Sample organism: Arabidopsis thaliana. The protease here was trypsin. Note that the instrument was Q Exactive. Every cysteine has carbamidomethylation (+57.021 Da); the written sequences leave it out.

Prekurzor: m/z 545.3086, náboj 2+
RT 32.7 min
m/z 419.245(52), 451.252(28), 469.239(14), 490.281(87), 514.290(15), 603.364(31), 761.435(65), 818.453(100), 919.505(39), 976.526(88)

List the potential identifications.
1) LGTGTGIAPFR	99%

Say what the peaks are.
y8 818.45; y10 976.53; y4 490.28; y7 761.44; y3 419.25; y9 919.51; y5 603.36; y9-H2O++ 451.25; b6-H2O 469.24